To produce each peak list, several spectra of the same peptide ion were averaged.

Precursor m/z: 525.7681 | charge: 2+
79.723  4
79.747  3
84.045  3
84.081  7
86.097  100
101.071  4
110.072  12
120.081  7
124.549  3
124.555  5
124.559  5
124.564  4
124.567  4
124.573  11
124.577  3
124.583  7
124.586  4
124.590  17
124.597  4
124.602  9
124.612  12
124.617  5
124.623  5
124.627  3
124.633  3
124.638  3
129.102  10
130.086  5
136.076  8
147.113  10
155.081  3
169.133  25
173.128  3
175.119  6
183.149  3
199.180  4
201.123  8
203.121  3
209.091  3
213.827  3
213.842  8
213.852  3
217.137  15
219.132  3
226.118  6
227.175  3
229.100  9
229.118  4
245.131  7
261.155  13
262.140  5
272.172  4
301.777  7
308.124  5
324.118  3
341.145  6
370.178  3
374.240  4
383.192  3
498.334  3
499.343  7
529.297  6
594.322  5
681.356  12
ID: C[Pyro-carbamidomethyl]LLSGYINK - very high, 99%
Monoisotopic mass: 1049.5216 Da
Share of listed intensity explained: 39%
Bond coverage: 5 of 8
Protein: tRNA hydroxylation protein P (trhP, P76403)
Protein positions: 177-185
Organism: Escherichia coli
Residues the ladder does not order: C1-L3, G5-Y6
Fragment assignments: imm. L/I (86.097); y2 (261.155); y6 (681.356); y1 (147.113); y1-H2O (129.102); a2 (229.100); imm. Y (136.076); imm. K-NH3 (84.081); y1-NH3 (130.086); int. SGY (308.124); y5 (594.322); y3 (374.240); b3 (370.178)

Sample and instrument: The specimen is from Escherichia coli. The fragments were produced by HCD.